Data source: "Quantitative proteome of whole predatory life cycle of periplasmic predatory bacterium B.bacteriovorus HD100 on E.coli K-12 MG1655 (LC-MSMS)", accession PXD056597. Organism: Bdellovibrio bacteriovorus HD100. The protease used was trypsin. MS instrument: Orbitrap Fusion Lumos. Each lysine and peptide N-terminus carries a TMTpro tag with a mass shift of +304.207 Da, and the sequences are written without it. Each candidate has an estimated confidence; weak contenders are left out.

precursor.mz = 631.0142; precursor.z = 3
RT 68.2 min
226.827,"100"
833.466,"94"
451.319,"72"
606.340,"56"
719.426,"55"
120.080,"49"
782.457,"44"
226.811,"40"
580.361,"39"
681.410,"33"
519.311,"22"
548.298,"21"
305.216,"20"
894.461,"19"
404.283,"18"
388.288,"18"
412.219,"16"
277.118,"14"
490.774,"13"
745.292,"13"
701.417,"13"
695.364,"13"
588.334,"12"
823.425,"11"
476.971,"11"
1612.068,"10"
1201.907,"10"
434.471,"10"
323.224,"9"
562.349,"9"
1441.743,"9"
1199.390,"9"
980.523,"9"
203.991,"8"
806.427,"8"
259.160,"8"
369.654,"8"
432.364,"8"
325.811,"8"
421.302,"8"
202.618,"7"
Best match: VDSLNFETTEK
ID confidence: firm, 99%
Modifications: only the fixed ones
Chemical formula: C71[13C]14H137N15[15N]4O28
Calculated mass: 1890.0232 Da
Bond coverage: 9 of 10
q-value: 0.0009
Protein: Transcription termination factor Rho (rho, Q6MRL2)
Protein's organism: Bdellovibrio bacteriovorus
Residues whose order the peaks leave open: F6-E7
Fragment matches: y1 at 451.319, y2 at 580.361, y3 at 681.410, y4 at 782.457, b1 at 404.283, b2 at 519.311, b3 at 606.340, b4 at 719.426, b5 at 833.466, y2-H2O at 562.349, b3-H2O at 588.334, b4-H2O at 701.417, int. FE at 277.118, Imm-F at 120.080, tag ion at 305.216